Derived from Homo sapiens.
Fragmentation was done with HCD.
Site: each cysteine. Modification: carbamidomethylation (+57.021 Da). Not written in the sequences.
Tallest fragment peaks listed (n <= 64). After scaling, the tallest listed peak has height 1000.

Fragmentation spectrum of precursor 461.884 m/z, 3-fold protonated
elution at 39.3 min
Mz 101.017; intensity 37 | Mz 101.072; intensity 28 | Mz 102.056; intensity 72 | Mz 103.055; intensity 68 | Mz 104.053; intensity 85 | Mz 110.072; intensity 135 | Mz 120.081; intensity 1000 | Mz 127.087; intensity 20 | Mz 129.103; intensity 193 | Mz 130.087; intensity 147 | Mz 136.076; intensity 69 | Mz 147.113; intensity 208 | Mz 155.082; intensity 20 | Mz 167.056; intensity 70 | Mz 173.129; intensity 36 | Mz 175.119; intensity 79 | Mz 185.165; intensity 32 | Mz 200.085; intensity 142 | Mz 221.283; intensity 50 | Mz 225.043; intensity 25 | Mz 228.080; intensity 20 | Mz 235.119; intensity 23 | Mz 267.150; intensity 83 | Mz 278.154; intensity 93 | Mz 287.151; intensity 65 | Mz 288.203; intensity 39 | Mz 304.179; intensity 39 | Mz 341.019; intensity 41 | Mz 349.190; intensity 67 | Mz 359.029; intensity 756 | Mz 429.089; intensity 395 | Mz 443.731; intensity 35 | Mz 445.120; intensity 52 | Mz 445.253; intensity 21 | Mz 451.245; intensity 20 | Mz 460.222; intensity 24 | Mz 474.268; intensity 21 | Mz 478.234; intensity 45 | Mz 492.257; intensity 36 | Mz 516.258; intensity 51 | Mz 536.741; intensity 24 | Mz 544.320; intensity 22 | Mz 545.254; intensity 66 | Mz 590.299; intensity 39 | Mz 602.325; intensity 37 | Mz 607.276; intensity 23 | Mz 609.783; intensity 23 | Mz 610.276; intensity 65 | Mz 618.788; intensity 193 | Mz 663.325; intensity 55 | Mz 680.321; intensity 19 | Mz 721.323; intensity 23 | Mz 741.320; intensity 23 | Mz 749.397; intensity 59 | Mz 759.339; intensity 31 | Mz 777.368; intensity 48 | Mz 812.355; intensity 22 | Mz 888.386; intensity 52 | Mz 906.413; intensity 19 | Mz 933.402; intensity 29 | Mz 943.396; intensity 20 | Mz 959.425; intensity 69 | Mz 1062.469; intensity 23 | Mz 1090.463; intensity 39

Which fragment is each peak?
147.113 = y1, 278.154 = y2, 349.190 = y3, 478.234 = y4, 607.276 = y5, 721.323 = y6, 933.402 = y8, 545.254 = y9 2+, 618.788 = y10 2+, 451.245 = b3, 663.325 = b5, 777.368 = b6, 906.413 = b7, 129.103 = y1-H2O, 130.087 = y1-NH3, 460.222 = y4-H2O, 536.741 = y9-NH3 2+, 609.783 = y10-H2O 2+, 610.276 = y10-NH3 2+, 267.150 = a2, 304.179 = int. FR, 516.258 = int. FRPD, 102.056 = imm. E, 104.053 = imm. M, 120.081 = imm. F

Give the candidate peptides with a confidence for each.
* FFRPDNEEAMK, confident, 99%

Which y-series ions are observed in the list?
y1, y2, y3, y4, y5, y6, y8, y9 and y10.

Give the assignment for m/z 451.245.
The ion observed at m/z 451.245 is b3. It represents the first 3 residues (FFR), charge 1+.